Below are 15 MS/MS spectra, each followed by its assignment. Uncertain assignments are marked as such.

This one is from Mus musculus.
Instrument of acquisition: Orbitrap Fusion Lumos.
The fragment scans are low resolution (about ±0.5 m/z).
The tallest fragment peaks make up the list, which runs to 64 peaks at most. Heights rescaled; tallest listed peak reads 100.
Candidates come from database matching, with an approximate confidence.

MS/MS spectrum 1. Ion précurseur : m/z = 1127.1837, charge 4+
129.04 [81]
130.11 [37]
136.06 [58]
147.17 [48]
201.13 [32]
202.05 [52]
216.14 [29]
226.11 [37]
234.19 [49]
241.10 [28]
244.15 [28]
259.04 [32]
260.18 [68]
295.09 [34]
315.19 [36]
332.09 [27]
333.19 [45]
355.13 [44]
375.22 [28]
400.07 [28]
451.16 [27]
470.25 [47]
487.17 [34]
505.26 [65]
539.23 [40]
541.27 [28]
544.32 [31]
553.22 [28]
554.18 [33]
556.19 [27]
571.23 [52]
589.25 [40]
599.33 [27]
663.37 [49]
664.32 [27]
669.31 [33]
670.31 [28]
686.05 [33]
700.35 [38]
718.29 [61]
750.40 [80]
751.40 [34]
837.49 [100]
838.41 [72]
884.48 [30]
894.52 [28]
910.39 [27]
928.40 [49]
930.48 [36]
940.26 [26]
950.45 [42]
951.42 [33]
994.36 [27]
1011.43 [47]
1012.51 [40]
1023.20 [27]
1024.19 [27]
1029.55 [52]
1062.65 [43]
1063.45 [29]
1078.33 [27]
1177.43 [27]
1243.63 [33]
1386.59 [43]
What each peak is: no ion series assigned
Peptide: no peptide assigned

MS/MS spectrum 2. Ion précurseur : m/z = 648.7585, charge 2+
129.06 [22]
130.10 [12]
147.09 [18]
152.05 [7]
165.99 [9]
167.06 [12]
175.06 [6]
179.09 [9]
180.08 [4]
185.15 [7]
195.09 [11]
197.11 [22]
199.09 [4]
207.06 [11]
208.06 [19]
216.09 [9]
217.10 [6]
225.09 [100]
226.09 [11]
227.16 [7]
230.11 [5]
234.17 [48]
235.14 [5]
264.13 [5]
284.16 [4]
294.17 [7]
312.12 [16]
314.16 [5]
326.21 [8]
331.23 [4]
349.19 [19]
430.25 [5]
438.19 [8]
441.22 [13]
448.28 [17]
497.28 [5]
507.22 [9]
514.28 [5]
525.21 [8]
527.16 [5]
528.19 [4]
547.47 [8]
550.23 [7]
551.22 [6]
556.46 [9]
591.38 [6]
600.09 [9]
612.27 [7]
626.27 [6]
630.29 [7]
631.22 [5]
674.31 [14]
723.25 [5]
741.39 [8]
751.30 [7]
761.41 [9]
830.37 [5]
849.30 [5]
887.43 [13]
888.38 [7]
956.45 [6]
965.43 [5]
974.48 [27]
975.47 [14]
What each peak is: 147.09 (y1 +K); 234.17 (y2 +S); 349.19 (y3 +D); 448.28 (y4 +V); 674.31 (y6 +PE); 761.41 (y7 +S); 225.09 (b2 +SH); 312.12 (b3 +S); 849.30 (b8); 129.06 (y1-H2O); 331.23 (y3-H2O); 430.25 (y4-H2O); 830.37 (y8-H3PO4); 887.43 (y9-H3PO4); 974.48 (y10-H3PO4); 556.46 (y11-H3PO4++); 207.06 (b2-H2O); 208.06 (b2-NH3); 294.17 (b3-H2O); 438.19 (b5-H3PO4); 525.21 (b6-H3PO4); 751.30 (b8-H3PO4); 965.43 (b10-H3PO4); 197.11 (a2); 284.16 (a3); 600.09 (prec-H3PO4++); 888.38 (y9-H3PO4 iso1); 975.47 (y10-H3PO4 iso1)
Peptide: SHSGS[Phospho]SPEVDSK (uncertain, 50%); else SHSGSS[Phospho]PEVDSK (uncertain, 45%)
The fragments leave the site open.

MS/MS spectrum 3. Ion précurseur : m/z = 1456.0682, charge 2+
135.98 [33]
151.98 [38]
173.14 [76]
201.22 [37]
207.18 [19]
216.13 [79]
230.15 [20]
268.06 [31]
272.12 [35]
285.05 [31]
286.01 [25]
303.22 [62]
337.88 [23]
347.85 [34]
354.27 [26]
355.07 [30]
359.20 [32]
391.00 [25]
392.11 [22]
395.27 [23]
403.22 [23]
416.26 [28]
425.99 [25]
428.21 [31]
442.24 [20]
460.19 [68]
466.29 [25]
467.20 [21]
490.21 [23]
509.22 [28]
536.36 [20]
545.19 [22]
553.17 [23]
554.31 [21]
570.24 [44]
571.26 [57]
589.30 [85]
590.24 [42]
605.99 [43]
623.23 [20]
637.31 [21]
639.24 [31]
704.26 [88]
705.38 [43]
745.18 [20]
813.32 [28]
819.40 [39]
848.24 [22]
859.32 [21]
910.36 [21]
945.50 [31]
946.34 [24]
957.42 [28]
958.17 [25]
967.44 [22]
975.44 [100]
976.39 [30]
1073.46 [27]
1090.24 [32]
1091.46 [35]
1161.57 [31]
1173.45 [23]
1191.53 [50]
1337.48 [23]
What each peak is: no ion series assigned
Peptide: no reliable match

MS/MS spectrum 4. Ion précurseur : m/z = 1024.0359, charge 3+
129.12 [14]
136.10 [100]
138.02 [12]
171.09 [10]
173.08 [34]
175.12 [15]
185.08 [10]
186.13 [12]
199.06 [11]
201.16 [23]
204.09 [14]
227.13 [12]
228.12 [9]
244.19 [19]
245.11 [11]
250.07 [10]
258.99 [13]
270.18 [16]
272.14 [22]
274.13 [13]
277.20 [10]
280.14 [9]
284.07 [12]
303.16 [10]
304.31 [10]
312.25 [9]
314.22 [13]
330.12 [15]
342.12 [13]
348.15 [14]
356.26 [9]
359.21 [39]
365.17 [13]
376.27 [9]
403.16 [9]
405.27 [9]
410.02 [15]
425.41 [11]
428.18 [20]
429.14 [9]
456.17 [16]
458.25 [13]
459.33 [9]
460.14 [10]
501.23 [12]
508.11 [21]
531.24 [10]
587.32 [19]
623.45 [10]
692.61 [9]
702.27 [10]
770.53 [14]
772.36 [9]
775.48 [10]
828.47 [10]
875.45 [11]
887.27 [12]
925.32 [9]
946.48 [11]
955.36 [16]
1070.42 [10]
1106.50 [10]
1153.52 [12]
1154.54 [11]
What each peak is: no ion series assigned
Peptide: not identified

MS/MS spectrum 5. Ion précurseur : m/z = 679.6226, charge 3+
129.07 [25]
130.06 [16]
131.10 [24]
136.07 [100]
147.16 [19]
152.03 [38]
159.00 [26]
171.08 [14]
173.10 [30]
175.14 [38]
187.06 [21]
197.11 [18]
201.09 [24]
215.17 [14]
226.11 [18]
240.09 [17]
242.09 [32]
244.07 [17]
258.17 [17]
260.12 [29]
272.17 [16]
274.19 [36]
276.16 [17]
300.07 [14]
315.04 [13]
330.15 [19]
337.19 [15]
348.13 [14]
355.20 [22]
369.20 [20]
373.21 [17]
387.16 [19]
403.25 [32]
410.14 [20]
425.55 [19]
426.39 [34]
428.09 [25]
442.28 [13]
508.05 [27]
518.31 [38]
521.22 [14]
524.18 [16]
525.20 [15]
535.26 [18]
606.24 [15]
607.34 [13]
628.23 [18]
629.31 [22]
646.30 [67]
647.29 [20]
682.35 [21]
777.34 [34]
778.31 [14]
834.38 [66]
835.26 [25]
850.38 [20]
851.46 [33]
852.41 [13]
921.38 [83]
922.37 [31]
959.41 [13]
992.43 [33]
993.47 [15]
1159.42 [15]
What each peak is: 175.14 (y1 +R); 274.19 (y2 +V); 403.25 (y3 +E); 518.31 (y4 +D); 646.30 (y5 +Q); 834.38 (y7 +GM); 921.38 (y8 +S); 992.43 (y9 +A); 159.00 (b2 +SA); 260.12 (b3 +T); 373.21 (b4 +L); 629.31 (y5-NH3); 242.09 (b3-H2O); 355.20 (b4-H2O); 442.28 (b5-H2O); 131.10 (a2); 777.34 (y6 or b8); 647.29 (y5 iso1); 835.26 (y7 iso1); 922.37 (y8 iso1); 993.47 (y9 iso1)
Peptide: SATLSSTES[Phospho]TASGMQDEVR (outside chance, 25%); else SATLSST[Phospho]ESTASGMQDEVR (outside chance, 25%); else SATLS[Phospho]STESTASGMQDEVR (outside chance, 20%); else SATLSS[Phospho]TESTASGMQDEVR (outside chance, 20%)
The fragments leave the site open.

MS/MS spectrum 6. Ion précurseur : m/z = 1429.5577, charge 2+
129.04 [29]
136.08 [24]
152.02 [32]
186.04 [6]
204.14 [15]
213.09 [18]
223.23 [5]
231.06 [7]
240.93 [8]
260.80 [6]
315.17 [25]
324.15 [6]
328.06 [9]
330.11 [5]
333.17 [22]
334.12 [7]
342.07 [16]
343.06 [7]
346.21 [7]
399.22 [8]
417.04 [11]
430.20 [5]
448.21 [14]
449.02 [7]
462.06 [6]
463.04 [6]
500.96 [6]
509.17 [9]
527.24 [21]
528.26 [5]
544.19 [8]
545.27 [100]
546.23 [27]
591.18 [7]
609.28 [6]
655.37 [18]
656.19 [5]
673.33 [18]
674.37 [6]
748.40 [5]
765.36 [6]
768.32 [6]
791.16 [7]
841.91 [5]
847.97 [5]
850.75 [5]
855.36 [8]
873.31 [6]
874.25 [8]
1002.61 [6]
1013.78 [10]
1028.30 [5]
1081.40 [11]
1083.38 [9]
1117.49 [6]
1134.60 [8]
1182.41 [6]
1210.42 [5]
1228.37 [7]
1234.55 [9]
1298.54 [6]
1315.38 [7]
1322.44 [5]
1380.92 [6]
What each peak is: 204.14 (y2 +GK); 333.17 (y3 +E); 448.21 (y4 +D); 545.27 (y5 +P); 673.33 (y6 +K); 873.31 (y8 +SL); 1002.61 (y9 +E); 1234.55 (y11 +TM); 346.21 (b3 +EES); 509.17 (b4 +Y); 129.04 (y1-H2O); 186.04 (y2-H2O); 315.17 (y3-H2O); 430.20 (y4-H2O); 527.24 (y5-H2O); 655.37 (y6-H2O); 768.32 (y7-H2O); 855.36 (y8-H2O); 841.91 (y15-H3PO4++); 240.93 (b2-H2O); 328.06 (b3-H2O); 874.25 (b7-H2O); 1117.49 (b10-H3PO4); 231.06 (a2); 136.08 (Imm-Y); 546.23 (y5 iso1); 656.19 (y6-H2O iso1)
Peptide: EESYES[Phospho]SGEHES[Phospho]LTMESLKPDEGK (uncertain, 40%); else EESYESS[Phospho]GEHES[Phospho]LTMESLKPDEGK (outside chance, 30%); else EESYES[Phospho]S[Phospho]GEHESLTMESLKPDEGK (outside chance, 15%); else EES[Phospho]YESSGEHES[Phospho]LTMESLKPDEGK (outside chance, 5%)
The fragments leave the site open.

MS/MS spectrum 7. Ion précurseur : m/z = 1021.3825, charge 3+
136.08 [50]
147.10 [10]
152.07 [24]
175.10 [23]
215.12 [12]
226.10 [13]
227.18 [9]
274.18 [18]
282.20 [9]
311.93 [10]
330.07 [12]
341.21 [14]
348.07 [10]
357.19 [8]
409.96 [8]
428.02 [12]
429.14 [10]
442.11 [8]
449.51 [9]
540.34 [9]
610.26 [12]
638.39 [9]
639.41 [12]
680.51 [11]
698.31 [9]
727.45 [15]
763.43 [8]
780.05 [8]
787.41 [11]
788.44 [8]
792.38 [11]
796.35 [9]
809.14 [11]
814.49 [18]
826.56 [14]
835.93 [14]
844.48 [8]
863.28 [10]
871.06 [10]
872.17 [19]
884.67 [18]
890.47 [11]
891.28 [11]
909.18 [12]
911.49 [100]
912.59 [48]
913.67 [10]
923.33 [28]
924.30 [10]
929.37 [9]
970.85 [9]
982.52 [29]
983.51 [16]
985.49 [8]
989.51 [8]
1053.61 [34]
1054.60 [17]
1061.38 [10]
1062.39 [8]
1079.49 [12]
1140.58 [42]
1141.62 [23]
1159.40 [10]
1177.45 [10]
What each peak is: no ion series assigned
Peptide: none found

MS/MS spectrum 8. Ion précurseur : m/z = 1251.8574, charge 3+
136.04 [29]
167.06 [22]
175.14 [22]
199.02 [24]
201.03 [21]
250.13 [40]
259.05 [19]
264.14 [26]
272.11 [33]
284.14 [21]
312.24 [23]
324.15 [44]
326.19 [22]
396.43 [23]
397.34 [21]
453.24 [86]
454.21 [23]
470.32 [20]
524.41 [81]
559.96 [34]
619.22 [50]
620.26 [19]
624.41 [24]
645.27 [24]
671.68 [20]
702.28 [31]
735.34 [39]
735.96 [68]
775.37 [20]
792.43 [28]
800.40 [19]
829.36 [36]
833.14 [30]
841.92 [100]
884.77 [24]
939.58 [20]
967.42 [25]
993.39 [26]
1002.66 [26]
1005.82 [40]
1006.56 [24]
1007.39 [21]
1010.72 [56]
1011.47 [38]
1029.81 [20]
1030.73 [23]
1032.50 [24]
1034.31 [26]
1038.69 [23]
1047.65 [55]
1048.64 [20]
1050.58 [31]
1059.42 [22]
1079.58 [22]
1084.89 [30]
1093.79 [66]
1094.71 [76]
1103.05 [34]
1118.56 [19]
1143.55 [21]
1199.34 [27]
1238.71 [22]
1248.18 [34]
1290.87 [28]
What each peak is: no ion series assigned
Peptide: no peptide assigned

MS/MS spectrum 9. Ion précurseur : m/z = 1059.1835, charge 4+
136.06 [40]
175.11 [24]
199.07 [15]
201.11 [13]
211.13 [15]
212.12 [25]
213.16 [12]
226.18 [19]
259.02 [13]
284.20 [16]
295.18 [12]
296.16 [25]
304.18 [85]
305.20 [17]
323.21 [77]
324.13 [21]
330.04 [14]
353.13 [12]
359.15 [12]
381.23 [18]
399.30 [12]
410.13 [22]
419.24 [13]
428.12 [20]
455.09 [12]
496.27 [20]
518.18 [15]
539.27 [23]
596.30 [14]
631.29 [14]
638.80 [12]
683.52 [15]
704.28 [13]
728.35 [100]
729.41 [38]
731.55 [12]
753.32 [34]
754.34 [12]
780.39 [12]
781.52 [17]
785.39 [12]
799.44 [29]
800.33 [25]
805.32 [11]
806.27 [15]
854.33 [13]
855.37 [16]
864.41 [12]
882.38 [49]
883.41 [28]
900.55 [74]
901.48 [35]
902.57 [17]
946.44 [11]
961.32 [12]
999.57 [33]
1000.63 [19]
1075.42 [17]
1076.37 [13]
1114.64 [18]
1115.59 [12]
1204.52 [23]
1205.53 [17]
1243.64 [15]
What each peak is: no ion series assigned
Peptide: none found

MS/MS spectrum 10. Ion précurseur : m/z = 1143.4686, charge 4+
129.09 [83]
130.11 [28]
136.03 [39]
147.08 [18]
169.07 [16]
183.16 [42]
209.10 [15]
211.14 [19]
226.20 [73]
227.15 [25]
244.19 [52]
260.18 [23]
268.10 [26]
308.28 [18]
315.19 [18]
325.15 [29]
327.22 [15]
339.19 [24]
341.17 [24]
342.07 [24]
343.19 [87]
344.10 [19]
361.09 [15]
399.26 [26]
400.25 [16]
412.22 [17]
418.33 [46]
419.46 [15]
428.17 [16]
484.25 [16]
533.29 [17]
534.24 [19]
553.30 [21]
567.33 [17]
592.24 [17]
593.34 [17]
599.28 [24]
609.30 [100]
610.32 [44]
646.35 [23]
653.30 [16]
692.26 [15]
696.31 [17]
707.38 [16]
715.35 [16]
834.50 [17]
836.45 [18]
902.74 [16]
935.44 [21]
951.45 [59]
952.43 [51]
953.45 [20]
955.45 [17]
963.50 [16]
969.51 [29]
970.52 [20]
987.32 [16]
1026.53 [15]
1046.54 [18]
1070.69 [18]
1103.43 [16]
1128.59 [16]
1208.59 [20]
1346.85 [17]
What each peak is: no ion series assigned
Peptide: unknown

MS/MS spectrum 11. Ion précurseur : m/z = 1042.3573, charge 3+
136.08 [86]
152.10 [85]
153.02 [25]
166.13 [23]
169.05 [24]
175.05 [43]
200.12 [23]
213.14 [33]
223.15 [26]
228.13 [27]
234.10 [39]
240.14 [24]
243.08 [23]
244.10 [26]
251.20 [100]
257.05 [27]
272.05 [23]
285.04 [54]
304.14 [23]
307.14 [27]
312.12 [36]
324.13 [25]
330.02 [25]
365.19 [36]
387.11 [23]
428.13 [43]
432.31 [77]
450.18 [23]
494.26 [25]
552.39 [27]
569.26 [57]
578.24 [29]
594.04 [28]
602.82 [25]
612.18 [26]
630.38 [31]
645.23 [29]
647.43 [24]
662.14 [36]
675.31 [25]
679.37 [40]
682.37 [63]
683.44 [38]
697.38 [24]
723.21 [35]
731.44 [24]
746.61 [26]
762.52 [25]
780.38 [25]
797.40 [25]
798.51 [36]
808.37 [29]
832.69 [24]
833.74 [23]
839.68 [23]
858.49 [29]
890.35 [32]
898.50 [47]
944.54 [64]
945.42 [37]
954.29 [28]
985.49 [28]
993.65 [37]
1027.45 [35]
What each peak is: 175.05 (y1 +R); 432.31 (y4 +GSL); 569.26 (y5 +H); 682.37 (y6 +L); 797.40 (y7 +D); 898.50 (y8 +T); 1027.45 (y9 +E); 630.38 (y16+++); 251.20 (b2 +LH); 365.19 (b3 +N); 494.26 (b4 +E); 679.37 (b6 +NA); 808.37 (b7 +E); 223.15 (a2); 780.38 (y7-NH3 or a7)
Peptide: LHNENAEM[Oxidation]DS[Phospho]DS[Phospho]S[Phospho]S[Phospho]SGTETDLHGSLR (outside chance, 10%); else LHNENAEM[Oxidation]DS[Phospho]DS[Phospho]SS[Phospho]S[Phospho]GTETDLHGSLR (outside chance, 10%); else LHNENAEM[Oxidation]DS[Phospho]DS[Phospho]S[Phospho]SS[Phospho]GTETDLHGSLR (outside chance, 10%); else LHNENAEM[Oxidation]DS[Phospho]DSS[Phospho]S[Phospho]S[Phospho]GTETDLHGSLR (outside chance, 10%)
The fragments leave the site open.

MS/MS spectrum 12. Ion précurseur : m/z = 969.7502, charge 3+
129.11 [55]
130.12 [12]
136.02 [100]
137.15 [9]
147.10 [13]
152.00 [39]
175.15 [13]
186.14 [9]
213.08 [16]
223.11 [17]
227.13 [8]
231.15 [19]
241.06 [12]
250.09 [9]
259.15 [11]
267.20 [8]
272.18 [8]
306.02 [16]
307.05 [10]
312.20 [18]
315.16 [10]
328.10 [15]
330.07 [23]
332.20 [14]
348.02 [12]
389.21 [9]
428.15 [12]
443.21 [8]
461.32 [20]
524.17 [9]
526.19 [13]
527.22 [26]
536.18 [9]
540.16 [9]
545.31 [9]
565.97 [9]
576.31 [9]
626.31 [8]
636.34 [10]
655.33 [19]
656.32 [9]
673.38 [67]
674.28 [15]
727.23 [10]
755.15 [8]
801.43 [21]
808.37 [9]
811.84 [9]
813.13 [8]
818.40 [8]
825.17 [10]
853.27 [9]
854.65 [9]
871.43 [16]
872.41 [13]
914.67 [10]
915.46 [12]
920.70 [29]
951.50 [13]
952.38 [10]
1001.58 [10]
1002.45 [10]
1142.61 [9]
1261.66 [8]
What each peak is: no ion series assigned
Peptide: unidentified

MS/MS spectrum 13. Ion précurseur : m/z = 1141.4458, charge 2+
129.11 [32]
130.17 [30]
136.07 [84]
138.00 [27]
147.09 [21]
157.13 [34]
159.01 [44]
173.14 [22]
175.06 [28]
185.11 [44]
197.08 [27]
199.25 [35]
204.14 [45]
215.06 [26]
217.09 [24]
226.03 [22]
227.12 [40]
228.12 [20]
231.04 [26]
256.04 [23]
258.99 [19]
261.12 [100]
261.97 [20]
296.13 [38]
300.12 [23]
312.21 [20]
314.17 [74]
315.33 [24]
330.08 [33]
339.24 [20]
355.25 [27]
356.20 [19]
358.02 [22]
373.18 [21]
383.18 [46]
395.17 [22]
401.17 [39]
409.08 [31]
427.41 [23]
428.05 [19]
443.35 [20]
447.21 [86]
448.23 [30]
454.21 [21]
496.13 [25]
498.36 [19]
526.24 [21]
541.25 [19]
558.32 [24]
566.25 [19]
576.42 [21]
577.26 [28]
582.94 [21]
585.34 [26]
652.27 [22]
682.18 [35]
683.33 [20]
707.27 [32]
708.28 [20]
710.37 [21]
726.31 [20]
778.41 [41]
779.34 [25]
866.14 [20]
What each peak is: 147.09 (y1 +K); 204.14 (y2 +G); 261.12 (y3 +G); 447.21 (y4 +W); 576.42 (y5 +E); 707.27 (y6 +M); 778.41 (y7 +A); 185.11 (b2 +SP); 314.17 (b3 +E); 401.17 (b4 +S); 129.11 (y1-H2O); 558.32 (y5-H2O); 296.13 (b3-H2O); 383.18 (b4-H2O); 157.13 (a2); 373.18 (a4); 159.01 (Imm-W); 448.23 (y4 iso1); 779.34 (y7 iso1)
Peptide: SPESLS[Phospho]S[Phospho]PAMEDLAMEWGGK (probable, 90%); else SPES[Phospho]LSS[Phospho]PAMEDLAMEWGGK (outside chance, 5%)
The fragments leave the site open.
Backbone bonds with an ion: 10 of 19

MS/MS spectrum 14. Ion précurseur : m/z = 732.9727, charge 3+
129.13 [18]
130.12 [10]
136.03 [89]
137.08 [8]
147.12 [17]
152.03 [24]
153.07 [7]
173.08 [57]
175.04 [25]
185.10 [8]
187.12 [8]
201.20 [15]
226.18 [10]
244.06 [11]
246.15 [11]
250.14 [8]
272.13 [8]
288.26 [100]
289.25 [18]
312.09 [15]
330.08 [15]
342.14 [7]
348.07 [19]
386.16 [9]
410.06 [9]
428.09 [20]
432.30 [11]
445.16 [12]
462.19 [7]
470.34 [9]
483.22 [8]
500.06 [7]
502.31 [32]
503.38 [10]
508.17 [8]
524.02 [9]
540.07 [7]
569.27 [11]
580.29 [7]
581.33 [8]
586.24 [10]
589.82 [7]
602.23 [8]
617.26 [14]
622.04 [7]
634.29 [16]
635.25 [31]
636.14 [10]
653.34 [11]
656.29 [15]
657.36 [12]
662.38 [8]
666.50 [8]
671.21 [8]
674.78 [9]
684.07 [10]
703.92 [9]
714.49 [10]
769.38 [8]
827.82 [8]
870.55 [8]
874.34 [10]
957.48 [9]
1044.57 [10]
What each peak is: 147.12 (y1 +K); 246.15 (y2 +V); 432.30 (y4 +GE); 569.27 (y5 +H); 656.29 (y6 +S); 769.38 (y7 +L); 870.55 (y8 +T); 957.48 (y9 +S); 1044.57 (y10 +S); 201.20 (b2 +SI); 386.16 (b4 +QG); 129.13 (y1-H2O); 874.34 (b17-H2O++); 173.08 (a2)
Peptide: SIQGS[Phospho]STSS[Phospho]SASSTLSHGEVK (outside chance, 10%); else SIQGSS[Phospho]TSS[Phospho]SASSTLSHGEVK (outside chance, 10%); else SIQGS[Phospho]STSSS[Phospho]ASSTLSHGEVK (outside chance, 5%); else SIQGSSTS[Phospho]S[Phospho]SASSTLSHGEVK (outside chance, 5%)
The fragments leave the site open.

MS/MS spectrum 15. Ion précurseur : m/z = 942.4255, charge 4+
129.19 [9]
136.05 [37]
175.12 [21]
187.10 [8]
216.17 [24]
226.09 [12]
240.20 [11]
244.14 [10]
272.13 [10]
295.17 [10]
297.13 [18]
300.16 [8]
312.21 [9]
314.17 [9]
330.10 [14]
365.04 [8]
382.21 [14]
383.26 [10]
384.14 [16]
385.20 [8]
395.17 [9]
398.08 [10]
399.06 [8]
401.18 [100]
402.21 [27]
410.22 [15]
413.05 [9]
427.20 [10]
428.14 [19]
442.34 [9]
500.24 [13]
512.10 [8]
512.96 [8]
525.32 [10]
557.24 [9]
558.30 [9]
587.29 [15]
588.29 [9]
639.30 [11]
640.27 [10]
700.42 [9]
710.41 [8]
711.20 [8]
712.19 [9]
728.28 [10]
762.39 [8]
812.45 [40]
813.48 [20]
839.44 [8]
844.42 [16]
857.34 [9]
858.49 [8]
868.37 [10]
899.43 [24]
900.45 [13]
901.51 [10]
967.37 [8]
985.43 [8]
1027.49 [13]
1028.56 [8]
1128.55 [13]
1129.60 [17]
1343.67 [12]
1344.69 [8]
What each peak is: no ion series assigned
Peptide: no peptide assigned